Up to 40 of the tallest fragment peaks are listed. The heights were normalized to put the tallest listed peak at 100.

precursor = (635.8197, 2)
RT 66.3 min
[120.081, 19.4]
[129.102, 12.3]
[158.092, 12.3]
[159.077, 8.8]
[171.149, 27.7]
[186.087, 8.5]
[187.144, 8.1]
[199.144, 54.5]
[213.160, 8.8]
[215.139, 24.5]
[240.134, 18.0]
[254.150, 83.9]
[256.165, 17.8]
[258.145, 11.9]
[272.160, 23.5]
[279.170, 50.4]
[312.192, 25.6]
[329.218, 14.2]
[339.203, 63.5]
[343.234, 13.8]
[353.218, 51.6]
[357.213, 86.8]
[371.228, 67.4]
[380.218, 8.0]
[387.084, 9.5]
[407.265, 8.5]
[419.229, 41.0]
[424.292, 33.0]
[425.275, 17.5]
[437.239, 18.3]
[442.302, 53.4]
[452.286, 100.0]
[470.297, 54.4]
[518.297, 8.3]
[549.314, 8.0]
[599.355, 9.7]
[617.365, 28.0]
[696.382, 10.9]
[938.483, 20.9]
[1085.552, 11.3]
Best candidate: NAFGNAFLNRF
Confidence: strong, 90%
Calculated monoisotopic mass: 1269.6255 Da
Bond coverage: 4 of 10
Measured neutral mass: 1269.625 Da
Annotation: y_8 = 938.483 | Imm-F = 120.081 | a_2 = 158.092 | y_9 = 1085.552 | y_5 = 696.382 | b_2 = 186.087 | y_4 = 549.314

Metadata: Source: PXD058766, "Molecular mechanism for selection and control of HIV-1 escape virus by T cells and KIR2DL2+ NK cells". The study's record names Homo sapiens and Human immunodeficiency virus 1. The sample: strain: CD4.221-C*12:02; material: B lymphoblastoid cells; treatment: HIV-1 NL4-3 PolV472A infection; genotype: virus Pol V472A mutant; time: 3 days post infection; extract: HLA class I peptides (W6/32 immunoprecipitation); fraction: even fraction pool. Data were acquired on peptides that had not been treated with a protease. The experiment used Q Exactive HF as its mass spectrometer.